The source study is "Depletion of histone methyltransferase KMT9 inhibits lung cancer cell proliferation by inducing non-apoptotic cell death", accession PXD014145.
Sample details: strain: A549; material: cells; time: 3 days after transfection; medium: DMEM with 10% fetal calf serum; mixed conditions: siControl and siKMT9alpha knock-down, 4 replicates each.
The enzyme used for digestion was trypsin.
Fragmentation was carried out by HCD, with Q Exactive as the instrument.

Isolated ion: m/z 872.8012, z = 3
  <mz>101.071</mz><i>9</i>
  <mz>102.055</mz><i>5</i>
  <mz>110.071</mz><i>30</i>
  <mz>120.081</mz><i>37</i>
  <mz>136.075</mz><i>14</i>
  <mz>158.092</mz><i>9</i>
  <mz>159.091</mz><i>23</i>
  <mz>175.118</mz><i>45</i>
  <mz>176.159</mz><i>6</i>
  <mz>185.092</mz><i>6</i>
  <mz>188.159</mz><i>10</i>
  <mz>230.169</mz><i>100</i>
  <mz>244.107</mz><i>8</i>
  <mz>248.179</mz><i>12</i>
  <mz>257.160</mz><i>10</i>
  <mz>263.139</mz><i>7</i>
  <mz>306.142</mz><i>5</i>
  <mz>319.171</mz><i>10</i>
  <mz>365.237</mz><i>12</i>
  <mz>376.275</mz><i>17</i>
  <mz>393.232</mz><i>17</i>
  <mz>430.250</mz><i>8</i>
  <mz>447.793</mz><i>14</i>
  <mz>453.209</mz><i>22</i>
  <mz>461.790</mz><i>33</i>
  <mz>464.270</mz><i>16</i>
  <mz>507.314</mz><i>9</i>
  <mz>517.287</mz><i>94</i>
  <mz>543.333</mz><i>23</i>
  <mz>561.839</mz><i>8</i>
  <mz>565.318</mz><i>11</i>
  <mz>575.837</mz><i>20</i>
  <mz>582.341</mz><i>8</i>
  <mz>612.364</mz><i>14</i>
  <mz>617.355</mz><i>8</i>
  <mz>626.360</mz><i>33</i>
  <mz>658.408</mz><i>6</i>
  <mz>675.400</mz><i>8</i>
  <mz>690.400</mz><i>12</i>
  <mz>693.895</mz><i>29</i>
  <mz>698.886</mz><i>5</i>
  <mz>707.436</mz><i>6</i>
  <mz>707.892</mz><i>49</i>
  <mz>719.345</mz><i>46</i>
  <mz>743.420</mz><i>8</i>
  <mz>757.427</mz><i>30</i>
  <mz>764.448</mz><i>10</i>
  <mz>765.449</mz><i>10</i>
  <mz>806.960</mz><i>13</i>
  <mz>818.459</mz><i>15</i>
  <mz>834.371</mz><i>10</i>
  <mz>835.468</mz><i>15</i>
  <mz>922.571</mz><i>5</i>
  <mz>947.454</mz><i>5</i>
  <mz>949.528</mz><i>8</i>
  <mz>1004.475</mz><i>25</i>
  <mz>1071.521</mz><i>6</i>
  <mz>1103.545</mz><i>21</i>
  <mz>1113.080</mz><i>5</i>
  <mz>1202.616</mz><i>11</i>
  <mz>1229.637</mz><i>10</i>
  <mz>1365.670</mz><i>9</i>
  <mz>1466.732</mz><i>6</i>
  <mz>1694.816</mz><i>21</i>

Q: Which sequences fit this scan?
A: [TMT6plex]-YATK[TMT6plex]PMTYVVGIDSDGWVR
Estimated probability: 99%
Other candidates: none close

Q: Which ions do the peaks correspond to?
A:
ion	m/z
imm Y	136.075
y(1)-NH3	158.092
imm W	159.091
y(1)	175.118
intact tag	230.169
int GW	244.107
y(2)-NH3	257.160
int YV	263.139
a(1)	365.237
b(1)	393.232
b(4)²⁺	461.790
b(2)	464.270
y(4)	517.287
b(3)	565.318
b(6)²⁺	575.837
b(7)-H2O²⁺	617.355
b(7)²⁺	626.360
b(8)-H2O²⁺	698.886
b(8)²⁺	707.892
y(6)	719.345
b(9)²⁺	757.427
b(10)²⁺	806.960
y(7)	834.371
b(11)²⁺	835.468
b(4)	922.571
y(8)	947.454
b(13)²⁺	949.528
y(9)	1004.475
y(10)	1103.545
y(11)	1202.616
y(12)	1365.670
y(13)	1466.732
y(15)	1694.816

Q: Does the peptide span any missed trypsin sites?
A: None were missed.